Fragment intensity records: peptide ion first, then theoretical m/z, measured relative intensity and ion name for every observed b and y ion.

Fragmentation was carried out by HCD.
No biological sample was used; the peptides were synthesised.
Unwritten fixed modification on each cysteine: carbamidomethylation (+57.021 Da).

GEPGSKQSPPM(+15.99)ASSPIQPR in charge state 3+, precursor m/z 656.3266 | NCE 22
[187.0713, 23] b(2)
[272.1717, 7] y(2)
[305.6872, 7] y(5) 2+
[341.1456, 1] b(4)
[349.2032, 4] y(6) 2+
[400.2303, 1] y(3)
[428.1776, 1] b(5)
[434.7116, 5] b(9) 2+
[483.2380, 2] b(10) 2+
[550.2819, 7] y(10) 2+
[556.7557, 16] b(11) 2+
[592.2742, 16] b(12) 2+
[598.8082, 46] y(11) 2+
[610.3671, 45] y(5)
[635.7902, 15] b(13) 2+
[642.3243, 4] y(12) 2+
[679.3063, 16] b(14) 2+
[697.3992, 18] y(6)
[706.3536, 2] y(13) 2+
[770.4011, 4] y(14) 2+
[771.3632, 18] b(8)
[784.4312, 21] y(7)
[813.9171, 6] y(15) 2+
[842.4278, 9] y(16) 2+
[848.4040, 8] b(17) 2+
[855.4683, 18] y(8)
[868.4159, 1] b(9)
[890.9542, 100] y(17) 2+
[1002.5037, 5] y(9)
[1099.5564, 7] y(10)
[1357.6052, 1] b(14)

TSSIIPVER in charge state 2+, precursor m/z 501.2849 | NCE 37
[175.1190, 18] y(1)
[189.0870, 11] b(2)
[250.6450, 9] y(4) 2+
[276.1190, 6] b(3)
[304.1616, 3] y(2)
[307.1870, 1] y(5) 2+
[389.2031, 3] b(4)
[403.2299, 3] y(3)
[500.2827, 100] y(4)
[502.2871, 1] b(5)
[613.3668, 35] y(5)
[726.4509, 12] y(6)
[813.4828, 30] y(7)
[900.5149, 4] y(8)

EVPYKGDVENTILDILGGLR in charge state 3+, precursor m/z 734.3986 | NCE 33
[175.1190, 11] y(1)
[229.1183, 9] b(2)
[345.2245, 10] y(3)
[402.2459, 56] y(4)
[515.3300, 50] y(5)
[616.7933, 18] b(11) 2+
[628.4141, 45] y(6)
[673.3353, 10] b(12) 2+
[743.4410, 100] y(7)
[789.3777, 13] b(7)
[856.5251, 99] y(8)
[969.6091, 9] y(9)
[1017.4888, 4] b(9)
[1232.5793, 38] b(11)
[1345.6635, 4] b(12)

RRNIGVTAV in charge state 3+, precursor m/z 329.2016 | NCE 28
[118.0863, 66] y(1)
[189.1234, 6] y(2)
[214.1299, 5] b(3) 2+
[299.1826, 24] b(5) 2+
[348.7168, 27] b(6) 2+
[399.2407, 100] b(7) 2+
[434.7592, 25] b(8) 2+
[446.2609, 10] y(5)
[559.3450, 17] y(6)
[696.4264, 7] b(6)

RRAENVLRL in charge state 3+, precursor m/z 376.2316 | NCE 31
[132.1019, 12] y(1)
[157.1084, 21] b(2) 2+
[192.6269, 6] b(3) 2+
[201.1472, 4] y(3) 2+
[257.1483, 38] b(4) 2+
[288.2030, 92] y(2)
[314.1697, 78] b(5) 2+
[363.7039, 81] b(6) 2+
[372.2242, 4] y(6) 2+
[401.2871, 100] y(3)
[420.2459, 44] b(7) 2+
[485.7932, 3] y(8) 2+
[500.3555, 39] y(4)
[513.2892, 11] b(4)
[614.3984, 33] y(5)
[627.3322, 6] b(5)
[726.4006, 10] b(6)
[743.4410, 11] y(6)
[814.4781, 12] y(7)
[839.4846, 4] b(7)

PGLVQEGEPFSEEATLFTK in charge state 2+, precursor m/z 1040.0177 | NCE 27
[147.1128, 11] y(1)
[155.0815, 20] b(2)
[248.1605, 29] y(2)
[268.1656, 76] b(3)
[367.2340, 59] b(4)
[395.2289, 40] y(3)
[495.2926, 32] b(5)
[508.3130, 17] y(4)
[609.3607, 16] y(5)
[624.3351, 51] b(6)
[680.3978, 13] y(6)
[681.3566, 10] b(7)
[809.4404, 7] y(7)
[810.3992, 84] b(8)
[856.9043, 5] y(15) 2+
[938.4829, 8] y(8)
[1025.5150, 16] y(9)
[1054.5204, 9] b(10)
[1269.6361, 100] y(11)
[1398.6787, 8] y(12)
[1455.7002, 42] y(13)
[1584.7428, 24] y(14)
[1712.8014, 12] y(15)

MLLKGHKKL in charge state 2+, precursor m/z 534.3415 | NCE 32
[245.1318, 97] b(2)
[260.1969, 77] y(2)
[358.2159, 10] b(3)
[388.2918, 21] y(3)
[404.7467, 22] b(7) 2+
[412.2793, 59] y(7) 2+
[468.7942, 100] b(8) 2+
[525.3508, 43] y(4)
[582.3722, 50] y(5)
[680.3912, 31] b(6)
[710.4672, 74] y(6)
[808.4862, 64] b(7)
[823.5512, 99] y(7)
[936.6353, 24] y(8)

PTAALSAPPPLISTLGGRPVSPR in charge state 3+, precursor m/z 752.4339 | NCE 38
[175.1190, 30] y(1)
[199.1077, 46] b(2)
[270.1448, 53] b(3)
[341.1819, 74] b(4)
[359.2037, 6] y(3)
[555.3250, 25] y(5)
[612.3351, 7] b(7)
[725.4304, 17] y(14) 2+
[773.9568, 42] y(15) 2+
[822.4832, 100] y(16) 2+
[850.9883, 17] b(18) 2+
[858.0018, 17] y(17) 2+
[901.5178, 26] y(18) 2+
[958.0598, 9] y(19) 2+
[993.5784, 8] y(20) 2+
[1029.0969, 9] y(21) 2+

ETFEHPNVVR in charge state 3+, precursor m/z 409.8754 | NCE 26
[175.1190, 13] y(1)
[274.1874, 7] y(2)
[292.6794, 32] y(5) 2+
[361.2088, 48] y(6) 2+
[373.2558, 5] y(3)
[425.7301, 45] y(7) 2+
[487.2987, 6] y(4)
[499.2643, 100] y(8) 2+
[549.7881, 13] y(9) 2+
[584.3515, 82] y(5)
[721.4104, 9] y(6)

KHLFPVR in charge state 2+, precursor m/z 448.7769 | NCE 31
[175.1190, 24] y(1)
[266.1612, 10] b(2)
[274.1874, 1] y(2)
[371.2401, 17] y(3)
[379.2452, 5] b(3)
[384.7294, 87] y(6) 2+
[518.3085, 61] y(4)
[526.3137, 2] b(4)
[631.3926, 100] y(5)
[768.4515, 28] y(6)

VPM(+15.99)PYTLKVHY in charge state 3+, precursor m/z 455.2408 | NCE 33
[182.0812, 51] y(1)
[197.1284, 7] b(2)
[273.6554, 4] y(4) 2+
[319.1401, 68] y(2)
[330.1974, 7] y(5) 2+
[344.1638, 13] b(3)
[380.7213, 5] y(6) 2+
[418.2085, 30] y(3)
[441.2166, 5] b(4)
[462.2529, 10] y(7) 2+
[510.7793, 100] y(8) 2+
[546.3035, 43] y(4)
[584.2970, 29] y(9) 2+
[591.8206, 3] b(10) 2+
[632.8234, 17] y(10) 2+
[659.3875, 24] y(5)
[760.4352, 37] y(6)
[923.4985, 20] y(7)
[1020.5513, 69] y(8)

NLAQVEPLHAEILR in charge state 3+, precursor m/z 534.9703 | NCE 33
[175.1190, 13] y(1)
[228.1343, 65] b(2)
[288.2030, 4] y(2)
[299.1714, 45] b(3)
[369.7165, 37] y(6) 2+
[401.2871, 9] y(3)
[426.2585, 6] y(7) 2+
[427.2299, 2] b(4)
[474.7849, 89] y(8) 2+
[526.2984, 2] b(5)
[539.3062, 15] y(9) 2+
[588.8404, 20] y(10) 2+
[601.3668, 33] y(5)
[652.8697, 10] y(11) 2+
[688.3882, 52] y(12) 2+
[738.4257, 33] y(6)
[744.9303, 1] y(13) 2+
[851.5098, 9] y(7)
[948.5625, 100] y(8)
[1077.6051, 30] y(9)
[1176.6736, 22] y(10)